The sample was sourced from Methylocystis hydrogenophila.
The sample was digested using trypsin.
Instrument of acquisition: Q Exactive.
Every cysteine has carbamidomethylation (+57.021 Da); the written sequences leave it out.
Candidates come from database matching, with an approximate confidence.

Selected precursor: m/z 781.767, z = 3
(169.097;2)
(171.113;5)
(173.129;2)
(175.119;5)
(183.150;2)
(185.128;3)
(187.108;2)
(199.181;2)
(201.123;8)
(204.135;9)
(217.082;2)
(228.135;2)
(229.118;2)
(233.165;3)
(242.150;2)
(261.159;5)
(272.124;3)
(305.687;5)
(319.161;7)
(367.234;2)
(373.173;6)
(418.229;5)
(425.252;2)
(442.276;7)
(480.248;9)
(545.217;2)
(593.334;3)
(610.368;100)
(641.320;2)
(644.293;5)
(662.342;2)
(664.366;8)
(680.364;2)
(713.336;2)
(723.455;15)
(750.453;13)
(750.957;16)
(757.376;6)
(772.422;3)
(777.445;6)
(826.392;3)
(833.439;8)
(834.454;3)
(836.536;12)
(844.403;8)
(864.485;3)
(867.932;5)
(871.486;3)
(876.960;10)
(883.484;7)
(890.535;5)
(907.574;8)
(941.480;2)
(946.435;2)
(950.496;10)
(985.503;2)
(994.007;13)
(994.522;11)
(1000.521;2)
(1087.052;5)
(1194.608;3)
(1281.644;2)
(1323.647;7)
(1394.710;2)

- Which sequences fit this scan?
  1. GDVTGDVISPPIGDLALLPAPVAR | near certain, 99%

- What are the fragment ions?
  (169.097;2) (int PA)
(171.113;5) (int IG)
(173.129;2) (int VT-CO)
(175.119;5) (y1)
(183.150;2) (unknown)
(185.128;3) (int LA)
(187.108;2) (unknown)
(199.181;2) (unknown)
(201.123;8) (int VT)
(204.135;9) (unknown)
(217.082;2) (unknown)
(228.135;2) (unknown)
(229.118;2) (int DL)
(233.165;3) (unknown)
(242.150;2) (unknown)
(261.159;5) (unknown)
(272.124;3) (b3)
(305.687;5) (y6 2+)
(319.161;7) (unknown)
(367.234;2) (unknown)
(373.173;6) (b4)
(418.229;5) (unknown)
(425.252;2) (y4-NH3)
(442.276;7) (y4)
(480.248;9) (int PPIGD)
(545.217;2) (b6)
(593.334;3) (y6-NH3)
(610.368;100) (y6)
(641.320;2) (unknown)
(644.293;5) (b7)
(662.342;2) (unknown)
(664.366;8) (unknown)
(680.364;2) (unknown)
(713.336;2) (unknown)
(723.455;15) (y7)
(750.453;13) (y15 2+)
(750.957;16) (y15 2+ M+1)
(757.376;6) (b8)
(772.422;3) (unknown)
(777.445;6) (unknown)
(826.392;3) (b9-H2O)
(833.439;8) (unknown)
(834.454;3) (unknown)
(836.536;12) (y8)
(844.403;8) (b9)
(864.485;3) (unknown)
(867.932;5) (unknown)
(871.486;3) (unknown)
(876.960;10) (unknown)
(883.484;7) (unknown)
(890.535;5) (y9-NH3)
(907.574;8) (y9)
(941.480;2) (unknown)
(946.435;2) (unknown)
(950.496;10) (unknown)
(985.503;2) (unknown)
(994.007;13) (unknown)
(994.522;11) (unknown)
(1000.521;2) (unknown)
(1087.052;5) (unknown)
(1194.608;3) (unknown)
(1281.644;2) (unknown)
(1323.647;7) (b14)
(1394.710;2) (unknown)

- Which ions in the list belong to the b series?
  b3, b4, b6, b7, b8, b9 and b14.

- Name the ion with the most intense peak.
  m/z 610.368 is y6: the last 6 residues (PAPVAR), charge 1+.

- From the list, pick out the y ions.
  y1, y4, y6, y7, y8, y9 and y15.

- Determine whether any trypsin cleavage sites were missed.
  Missed sites: 0.